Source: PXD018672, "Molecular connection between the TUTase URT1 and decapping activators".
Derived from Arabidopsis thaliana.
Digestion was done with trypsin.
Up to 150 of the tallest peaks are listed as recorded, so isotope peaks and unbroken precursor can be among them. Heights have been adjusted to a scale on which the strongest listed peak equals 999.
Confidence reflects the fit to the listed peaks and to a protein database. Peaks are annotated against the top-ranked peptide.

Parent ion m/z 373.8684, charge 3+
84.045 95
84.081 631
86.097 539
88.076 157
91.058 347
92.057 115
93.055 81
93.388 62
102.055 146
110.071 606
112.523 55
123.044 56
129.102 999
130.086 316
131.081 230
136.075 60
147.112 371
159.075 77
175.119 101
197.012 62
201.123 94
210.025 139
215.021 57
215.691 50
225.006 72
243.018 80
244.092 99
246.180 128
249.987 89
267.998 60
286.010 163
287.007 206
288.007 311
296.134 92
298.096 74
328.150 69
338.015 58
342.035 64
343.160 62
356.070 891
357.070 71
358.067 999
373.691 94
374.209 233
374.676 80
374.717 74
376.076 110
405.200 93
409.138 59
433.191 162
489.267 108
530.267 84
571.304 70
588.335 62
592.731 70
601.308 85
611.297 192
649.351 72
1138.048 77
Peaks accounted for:
y1: 147.112
y2: 246.180
y4: 489.267
y5: 588.335
b2: 159.075
b3: 296.134
b4: 433.191
y1-H2O: 129.102
y1-NH3: 130.086
y5-NH3: 571.304
a2: 131.081
a4: 405.200
int. VNE: 343.160
Imm-E-H2O: 84.045
Imm-K-NH3: 84.081
Imm-E: 102.055
Imm-H: 110.071
Best match: SAHHVVNEVK (99%)
PTMs: none | Chemical formula: C48H78N16O15 | Precursor error: +0.1 ppm | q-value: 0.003 | Neutral mass: 1118.583 Da